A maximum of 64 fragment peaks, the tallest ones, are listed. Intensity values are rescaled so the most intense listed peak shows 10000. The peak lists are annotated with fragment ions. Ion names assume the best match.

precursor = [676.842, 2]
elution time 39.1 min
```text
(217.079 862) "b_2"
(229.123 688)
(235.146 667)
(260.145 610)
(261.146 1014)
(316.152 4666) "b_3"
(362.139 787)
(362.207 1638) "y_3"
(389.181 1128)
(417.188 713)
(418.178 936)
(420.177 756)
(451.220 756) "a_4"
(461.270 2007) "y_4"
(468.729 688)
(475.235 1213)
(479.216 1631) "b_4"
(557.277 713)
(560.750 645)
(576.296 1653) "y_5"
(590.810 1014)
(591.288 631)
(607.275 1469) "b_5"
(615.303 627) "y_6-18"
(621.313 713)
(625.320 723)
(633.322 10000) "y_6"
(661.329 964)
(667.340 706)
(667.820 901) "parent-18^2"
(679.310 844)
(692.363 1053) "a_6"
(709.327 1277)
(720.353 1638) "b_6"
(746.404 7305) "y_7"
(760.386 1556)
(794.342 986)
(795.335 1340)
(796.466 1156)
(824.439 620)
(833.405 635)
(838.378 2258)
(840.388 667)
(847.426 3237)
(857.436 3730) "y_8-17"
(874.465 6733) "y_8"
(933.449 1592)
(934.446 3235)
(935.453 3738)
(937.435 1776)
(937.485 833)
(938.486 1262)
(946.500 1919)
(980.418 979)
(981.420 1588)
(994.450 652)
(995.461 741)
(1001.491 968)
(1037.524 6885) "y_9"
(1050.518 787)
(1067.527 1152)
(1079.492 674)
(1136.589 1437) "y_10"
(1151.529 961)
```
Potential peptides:
  SEVYQLGDVSQK [99%]
Modified residues: none | Chemical formula: C58H93N15O22 | Matched intensity: 51% | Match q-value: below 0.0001 | From protein: Single-stranded DNA-binding protein, mitochondrial (SSBP1, Q04837) | Species: Homo sapiens | Neutral mass: 1351.669 Da | Termini: one end was not made by the enzyme

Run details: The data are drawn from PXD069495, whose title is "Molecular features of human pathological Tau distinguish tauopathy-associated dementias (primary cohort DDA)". The analysed material came from Homo sapiens. Sample details: material: cerebral cortex; clinical group: chronic traumatic encephalopathy; extract: sarkosyl-insoluble fraction. Enzymatic digestion was performed using trypsin. Recorded on timsTOF Pro.